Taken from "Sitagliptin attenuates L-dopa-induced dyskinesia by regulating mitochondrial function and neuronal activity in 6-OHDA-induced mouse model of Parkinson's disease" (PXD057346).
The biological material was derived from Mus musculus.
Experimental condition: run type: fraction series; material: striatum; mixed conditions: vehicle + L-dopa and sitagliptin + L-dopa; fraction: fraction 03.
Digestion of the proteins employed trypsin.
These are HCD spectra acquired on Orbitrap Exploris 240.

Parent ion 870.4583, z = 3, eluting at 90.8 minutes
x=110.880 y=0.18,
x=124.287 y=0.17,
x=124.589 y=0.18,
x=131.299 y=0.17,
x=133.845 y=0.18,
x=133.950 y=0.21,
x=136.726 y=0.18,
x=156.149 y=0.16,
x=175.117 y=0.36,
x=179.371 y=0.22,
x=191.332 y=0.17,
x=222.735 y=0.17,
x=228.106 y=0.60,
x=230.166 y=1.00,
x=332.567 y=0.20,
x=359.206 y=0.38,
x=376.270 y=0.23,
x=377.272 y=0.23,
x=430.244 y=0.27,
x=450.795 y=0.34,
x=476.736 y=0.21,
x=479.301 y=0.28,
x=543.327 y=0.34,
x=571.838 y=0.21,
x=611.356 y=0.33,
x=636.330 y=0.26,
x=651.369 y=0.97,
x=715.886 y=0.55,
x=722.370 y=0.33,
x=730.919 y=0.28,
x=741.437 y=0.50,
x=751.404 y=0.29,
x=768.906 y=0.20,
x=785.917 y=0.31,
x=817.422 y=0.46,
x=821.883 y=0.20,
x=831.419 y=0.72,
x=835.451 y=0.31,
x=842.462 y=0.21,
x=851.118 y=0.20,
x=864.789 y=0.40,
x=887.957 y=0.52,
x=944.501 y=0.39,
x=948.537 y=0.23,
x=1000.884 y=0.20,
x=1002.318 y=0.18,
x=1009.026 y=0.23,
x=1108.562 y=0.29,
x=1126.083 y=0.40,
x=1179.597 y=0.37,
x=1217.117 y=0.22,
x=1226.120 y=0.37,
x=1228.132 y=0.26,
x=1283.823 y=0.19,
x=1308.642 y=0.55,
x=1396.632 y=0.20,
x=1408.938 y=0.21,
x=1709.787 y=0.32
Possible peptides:
1. [TMT6plex]-EAIK[TMT6plex]GAGTDEAC[Carbamidomethyl]LIEIFASR (prob. 99%)
Mods: a TMT 6/10/11-plex tag on the N-terminus, a TMT 6/10/11-plex tag on K4 and carbamidomethylation on C12
Elemental formula: C108[13C]8H191N27[15N]2O36S
Calculated monoisotopic mass: 2608.3936 Da
Error: -15.5 ppm
Backbone bonds with an ion: 13 of 19
Protein: Annexin A11 (Anxa11, P97384)
Organism: Mus musculus
Precursor neutral mass: 2608.353 Da
Ion assignments: y1 +R 175.117; y6 722.370; y7 +I 835.451; y8 +L 948.537; y9 +C[Carbamidomethyl] 1108.562; y10 +A 1179.597; y11 +E 1308.642; y16 1709.787; y19++ +AIK[TMT6plex] 1126.083; b1 +[TMT6plex]-E 359.206; b2 +A 430.244; b3 +I 543.327; b4++ +K[TMT6plex] 450.795; b5++ +G 479.301; b9++ 651.369; b10++ +E 715.886; b11++ +A 751.404; b12++ +C[Carbamidomethyl] 831.419; b13++ +L 887.957; b14++ +I 944.501; b15++ +E 1009.026; parent-NH3+++ 864.789; tag ion 230.166